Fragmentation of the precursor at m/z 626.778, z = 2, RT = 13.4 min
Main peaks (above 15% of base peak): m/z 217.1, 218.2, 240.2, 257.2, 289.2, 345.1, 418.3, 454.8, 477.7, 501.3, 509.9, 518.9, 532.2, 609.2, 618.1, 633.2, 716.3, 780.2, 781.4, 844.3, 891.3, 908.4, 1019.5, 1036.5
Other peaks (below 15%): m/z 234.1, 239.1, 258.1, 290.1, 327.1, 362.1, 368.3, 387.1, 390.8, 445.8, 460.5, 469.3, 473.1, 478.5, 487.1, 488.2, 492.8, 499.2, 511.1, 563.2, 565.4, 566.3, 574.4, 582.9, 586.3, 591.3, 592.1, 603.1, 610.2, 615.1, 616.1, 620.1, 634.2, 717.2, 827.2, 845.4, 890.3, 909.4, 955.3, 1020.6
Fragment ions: b2 at 217.1, y3 at 289.2, b3-18 at 327.1, b3 at 345.1, y7^2 at 390.8, y4 at 418.3, y8^2 at 454.8, b4 at 473.1, y9-18^2 at 509.9, y9^2 at 518.9, y5 at 532.2, b5-17 at 603.1, y6-18 at 615.1, y6-17 at 616.1, b5 at 620.1, y6 at 633.2, y6 isotope at 634.2, y7 at 780.2, y7 isotope at 781.4, y8-18 at 890.3, y8-17 at 891.3, y8 at 908.4, y8 isotope at 909.4, y9 at 1036.5
Proposed peptide: SEQQM(ox)TNEAAK [confident]
Intensity explained: 58%
Cleavages seen: 7 of 10
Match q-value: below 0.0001
Taxon: Bacillus subtilis
Order not shown by the fragments: S1-E2, A9-K11

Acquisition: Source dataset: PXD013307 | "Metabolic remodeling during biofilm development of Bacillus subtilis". Sample species: Bacillus subtilis subsp. subtilis NCIB 3610 = ATCC 6051 = DSM 10. Sample conditions: strain: NCIB 3610; material: pellicle biofilm cells; time: 32 h. Proteins were cut into peptides with trypsin. Dissociation method: HCD. MS2 resolution: low (0.5 m/z tolerance).